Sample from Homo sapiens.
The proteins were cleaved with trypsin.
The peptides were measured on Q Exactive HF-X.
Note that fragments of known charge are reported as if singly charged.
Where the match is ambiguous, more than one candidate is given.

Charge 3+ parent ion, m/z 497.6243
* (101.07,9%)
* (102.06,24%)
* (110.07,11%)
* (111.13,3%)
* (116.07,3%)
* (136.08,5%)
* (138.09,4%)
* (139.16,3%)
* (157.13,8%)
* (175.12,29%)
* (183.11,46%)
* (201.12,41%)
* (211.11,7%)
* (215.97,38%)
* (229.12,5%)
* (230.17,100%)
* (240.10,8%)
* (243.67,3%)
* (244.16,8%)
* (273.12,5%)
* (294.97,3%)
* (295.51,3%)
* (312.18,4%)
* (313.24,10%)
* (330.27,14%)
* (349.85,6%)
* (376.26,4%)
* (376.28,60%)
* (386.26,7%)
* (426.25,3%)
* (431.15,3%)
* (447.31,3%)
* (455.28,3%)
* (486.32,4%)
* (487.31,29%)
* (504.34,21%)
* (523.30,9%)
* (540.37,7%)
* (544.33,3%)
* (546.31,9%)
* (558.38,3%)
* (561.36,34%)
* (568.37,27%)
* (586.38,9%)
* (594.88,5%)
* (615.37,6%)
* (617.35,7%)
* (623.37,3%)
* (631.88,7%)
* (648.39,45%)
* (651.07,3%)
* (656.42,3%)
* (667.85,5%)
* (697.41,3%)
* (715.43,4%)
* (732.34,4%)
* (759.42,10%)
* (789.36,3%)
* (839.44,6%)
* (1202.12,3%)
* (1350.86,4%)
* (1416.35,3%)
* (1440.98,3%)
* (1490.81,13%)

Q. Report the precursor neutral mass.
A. 1489.851 Da = 3 × (m/z − 1.00728).

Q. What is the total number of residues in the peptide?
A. Its length is 9 residues.

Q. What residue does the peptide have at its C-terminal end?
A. Lysine [K].

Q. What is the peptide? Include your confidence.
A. EVK(+229.16)EQSGQK(+229.16)
Match confidence: confident
Other candidates: none

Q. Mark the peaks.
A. 101.07 (imm(Q)), 102.06 (a1), 201.12 (a2), 211.11 (b2-H2O), 229.12 (b2), 230.17 (whole tag), 244.16 (y2-NH3²⁺), 273.12 (QSG internal), 376.28 (y1), 486.32 (y2-H2O), 487.31 (y2-NH3), 504.34 (y2), 544.33 (y3-NH3), 558.38 (a3), 561.36 (y3), 568.37 (b3-H2O), 586.38 (b3), 615.37 (K(+229.16)EQ internal), 623.37 (y7-NH3²⁺), 631.88 (y7²⁺), 648.39 (y4), 697.41 (b4-H2O), 715.43 (b4), 759.42 (y5-NH3)

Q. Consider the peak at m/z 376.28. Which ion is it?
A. That's y1 at m/z 376.28, in other words the last residue (K), charge 1+.

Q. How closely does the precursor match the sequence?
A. Error +0.3 ppm vs. calculated m/z 497.6241.

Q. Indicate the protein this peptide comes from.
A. Treacle protein (TCOF1, Q13428), residues 29 to 37.